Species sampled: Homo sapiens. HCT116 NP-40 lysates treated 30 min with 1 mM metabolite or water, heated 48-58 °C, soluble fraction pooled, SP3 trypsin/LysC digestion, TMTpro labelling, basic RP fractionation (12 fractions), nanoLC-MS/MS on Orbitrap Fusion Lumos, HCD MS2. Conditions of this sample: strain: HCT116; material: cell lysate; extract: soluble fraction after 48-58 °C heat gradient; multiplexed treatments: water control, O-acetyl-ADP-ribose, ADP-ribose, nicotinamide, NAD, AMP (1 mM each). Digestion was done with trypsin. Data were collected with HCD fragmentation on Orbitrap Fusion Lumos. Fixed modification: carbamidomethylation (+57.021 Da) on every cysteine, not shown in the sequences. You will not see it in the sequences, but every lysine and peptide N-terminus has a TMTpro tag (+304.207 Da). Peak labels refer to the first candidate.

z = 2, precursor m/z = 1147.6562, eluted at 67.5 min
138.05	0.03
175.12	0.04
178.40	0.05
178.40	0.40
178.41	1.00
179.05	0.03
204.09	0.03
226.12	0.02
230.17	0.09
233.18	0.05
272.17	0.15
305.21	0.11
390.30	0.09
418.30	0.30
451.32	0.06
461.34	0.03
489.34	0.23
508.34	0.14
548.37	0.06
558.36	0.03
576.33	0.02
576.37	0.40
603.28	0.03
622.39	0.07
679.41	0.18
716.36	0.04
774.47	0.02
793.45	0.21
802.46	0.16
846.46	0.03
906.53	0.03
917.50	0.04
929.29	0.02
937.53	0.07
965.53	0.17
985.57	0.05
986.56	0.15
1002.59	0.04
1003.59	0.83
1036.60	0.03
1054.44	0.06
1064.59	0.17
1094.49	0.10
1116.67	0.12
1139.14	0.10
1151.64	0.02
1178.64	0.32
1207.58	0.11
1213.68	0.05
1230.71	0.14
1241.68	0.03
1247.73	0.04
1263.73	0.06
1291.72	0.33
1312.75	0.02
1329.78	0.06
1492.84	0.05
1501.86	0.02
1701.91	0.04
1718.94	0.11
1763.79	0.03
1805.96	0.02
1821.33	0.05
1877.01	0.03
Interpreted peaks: 305.21 intact tag; 390.30 a1; 418.30 b1; 451.32 y1; 461.34 a2; 489.34 b2; 508.34 y2; 548.37 a3; 558.36 b3-18; 576.37 b3; 603.28 internal PEYVN; 622.39 y3; 679.41 y4; 716.36 internal PEYVNL; 774.47 a5; 793.45 y5; 802.46 b5; 906.53 y6; 937.53 a6; 965.53 b6; 986.56 y7-17; 1003.59 y7; 1036.60 a7; 1064.59 b7; 1116.67 y8; 1139.14 p-17^2+; 1178.64 b8; 1213.68 y9-17; 1230.71 y9; 1263.73 a9; 1291.72 b9; 1312.75 y10-17; 1329.78 y10; 1492.84 y11; 1501.86 b11; 1701.91 y13-17; 1718.94 y13; 1805.96 y14; 1877.01 y15
Candidates, best first:
* LASPEYVNLPINGNGK, 99%
Monoisotopic mass: 2293.2927 Da
Precursor mass error: +2.2 ppm
Share of listed intensity explained: 67%
Backbone bonds with an ion: 14 of 15
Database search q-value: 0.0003
From protein: Glutathione S-transferase P (GSTP1, P09211)
Residues: 194-209
Species: Homo sapiens
Neutral mass: 2293.298 Da
Termini: one end was not made by the enzyme
Residues whose order the peaks leave open: P4-E5